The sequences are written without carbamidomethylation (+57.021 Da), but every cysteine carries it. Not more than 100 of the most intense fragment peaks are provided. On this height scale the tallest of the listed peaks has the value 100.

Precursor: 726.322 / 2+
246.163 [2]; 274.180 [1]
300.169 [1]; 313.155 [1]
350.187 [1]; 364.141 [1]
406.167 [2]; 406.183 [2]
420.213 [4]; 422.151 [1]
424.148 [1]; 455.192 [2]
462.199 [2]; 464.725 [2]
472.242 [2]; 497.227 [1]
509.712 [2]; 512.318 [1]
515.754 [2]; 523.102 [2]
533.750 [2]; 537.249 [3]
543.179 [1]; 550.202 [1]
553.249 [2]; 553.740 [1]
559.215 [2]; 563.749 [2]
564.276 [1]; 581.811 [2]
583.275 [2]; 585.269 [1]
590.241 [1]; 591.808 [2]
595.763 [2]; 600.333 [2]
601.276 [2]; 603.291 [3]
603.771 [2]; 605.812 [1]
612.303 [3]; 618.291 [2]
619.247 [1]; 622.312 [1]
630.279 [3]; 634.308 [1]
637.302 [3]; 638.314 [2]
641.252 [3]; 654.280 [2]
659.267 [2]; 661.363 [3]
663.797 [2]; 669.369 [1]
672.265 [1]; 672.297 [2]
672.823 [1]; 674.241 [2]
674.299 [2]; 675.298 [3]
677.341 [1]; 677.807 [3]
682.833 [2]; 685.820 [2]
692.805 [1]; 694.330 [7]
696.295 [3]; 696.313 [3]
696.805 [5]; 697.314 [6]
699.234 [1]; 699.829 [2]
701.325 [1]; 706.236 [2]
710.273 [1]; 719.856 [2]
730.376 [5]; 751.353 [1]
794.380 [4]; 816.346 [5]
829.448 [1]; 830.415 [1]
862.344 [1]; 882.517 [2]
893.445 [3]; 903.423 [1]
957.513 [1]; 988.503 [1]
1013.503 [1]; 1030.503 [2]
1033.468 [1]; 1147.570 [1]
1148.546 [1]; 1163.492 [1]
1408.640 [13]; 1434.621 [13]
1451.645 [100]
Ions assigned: 420.21: y4+, 422.15: b3+, 515.75: y10++, 559.22: b4+, 595.76: b11++, 641.25: b5-NH3+, 694.33: precursor-CH4SO++, 730.38: y8-CH4SO+, 794.38: y8+, 829.45: y9-CH4SO+, 862.34: b7+, 893.45: y9+, 1030.50: y10+, 1451.65: precursor+
Ranking:
1. NFCHVGM(ox)AVGTDK [0.90]
Modified residues: oxidation on M7
Matched intensity: 44%
Bond coverage: 6 of 12
Observed mass: 1450.629 Da

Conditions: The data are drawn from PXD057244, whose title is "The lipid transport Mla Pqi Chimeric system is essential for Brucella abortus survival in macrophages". Biological source: Brucella abortus. Cells lysed with DDM buffer and sonicated; avidin blocking; MpcA-StrepTag affinity purification on MagStrep XT beads; FASP tryptic digestion; LC-MS/MS on a timsTOF Pro. Protease: trypsin. Analysis was carried out on timsTOF Pro.